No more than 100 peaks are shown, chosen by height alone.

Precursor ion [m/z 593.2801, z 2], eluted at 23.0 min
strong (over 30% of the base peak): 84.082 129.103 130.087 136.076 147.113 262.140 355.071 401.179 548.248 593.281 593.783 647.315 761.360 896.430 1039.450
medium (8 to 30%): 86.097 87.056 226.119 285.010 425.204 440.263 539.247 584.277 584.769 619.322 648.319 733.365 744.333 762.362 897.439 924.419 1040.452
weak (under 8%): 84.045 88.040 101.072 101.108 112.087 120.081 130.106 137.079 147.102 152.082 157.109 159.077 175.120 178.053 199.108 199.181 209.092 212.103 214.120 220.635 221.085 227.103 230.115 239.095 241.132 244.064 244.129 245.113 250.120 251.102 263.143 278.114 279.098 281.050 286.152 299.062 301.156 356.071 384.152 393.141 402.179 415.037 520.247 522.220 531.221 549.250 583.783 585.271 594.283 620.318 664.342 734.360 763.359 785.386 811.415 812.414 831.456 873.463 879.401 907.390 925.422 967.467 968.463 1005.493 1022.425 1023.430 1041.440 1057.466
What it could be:
#1 REDFVNYDK (almost certain)
Mods: none
Theoretical neutral mass: 1184.5462 Da
Error: -0.5 ppm
Intensity explained: 82%
Protein: Mitochondrial ATPase complex subunit ATP10 (FUG_LOCUS257866, A0A4U9F8L6)
Organism: Gibberella zeae
Observed mass: 1184.546 Da
Assignments: {"84.045": "imm. E-18", "84.082": "imm. K-17", "87.056": "imm. N", "88.040": "imm. D", "101.108": "imm. K", "112.087": "imm. R-17", "120.081": "imm. F", "129.103": "y1-18", "130.087": "y1-17", "130.106": "y1-18+i", "136.076": "imm. Y", "137.079": "imm. Y+i", "147.113": "y1", "214.120": "internal VN", "244.129": "y2-18", "245.113": "y2-17", "250.120": "internal NY-28", "251.102": "internal YD-28", "262.140": "y2", "263.143": "y2+i", "278.114": "internal NY", "279.098": "internal YD", "286.152": "b2", "384.152": "b3-17", "393.141": "internal NYD", "401.179": "b3", "402.179": "b3+i", "425.204": "y3", "522.220": "y4-17", "531.221": "b4-17", "539.247": "y4", "548.248": "b4", "549.250": "b4+i", "584.277": "prec-18(2+)", "584.769": "prec-17(2+)", "585.271": "prec-17(2+)+i", "593.281": "prec(2+)", "593.783": "prec(2+)+i", "594.283": "prec(2+)+2i", "619.322": "a5", "647.315": "b5", "648.319": "b5+i", "733.365": "a6", "744.333": "b6-17", "761.360": "b6", "762.362": "b6+i", "763.359": "b6+2i", "785.386": "y6", "896.430": "a7", "897.439": "a7+i", "907.390": "b7-17", "924.419": "b7", "925.422": "b7+i", "1022.425": "b8-17", "1023.430": "b8-17+i", "1039.450": "b8", "1040.452": "b8+i"}

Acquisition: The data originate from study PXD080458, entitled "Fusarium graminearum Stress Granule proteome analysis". Material from Fusarium graminearum was analysed. Recorded for this sample: extract: stress granule-enriched fraction. The protein sample was treated with trypsin for digestion. The instrument used was Q Exactive.